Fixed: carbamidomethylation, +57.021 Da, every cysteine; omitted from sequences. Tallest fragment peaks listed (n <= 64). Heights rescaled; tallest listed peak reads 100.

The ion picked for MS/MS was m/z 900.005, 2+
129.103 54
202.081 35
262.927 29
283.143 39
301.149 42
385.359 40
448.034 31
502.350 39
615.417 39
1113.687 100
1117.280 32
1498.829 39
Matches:
#1 NSVGDNVSAINLLNIKK: fairly confident
Monoisotopic mass: 1797.9949 Da
Matched intensity: 59%
From protein: Aldehyde-alcohol dehydrogenase (adhE, A0A0H2ZM56)
Protein positions: 443-459
Neutral mass: 1797.995 Da
Stretches of unproven order: N1-S2, G4-V7, S8-L12, L13-K17
Assignments:
y1-H2O	129.103
b2	202.081
b3-H2O	283.143
b3	301.149
y5	615.417
y10	1113.687

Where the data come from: Organisms in this study: Streptococcus pneumoniae TIGR4 and Streptococcus pneumoniae D39. The sample: strain: TIGR4; genotype: wild type; material: cell lysate; extract: size-exclusion fractions 4-5, >10 kDa, SDS-PAGE band. Proteins were digested with trypsin. Mass spectrometer: Q Exactive HF.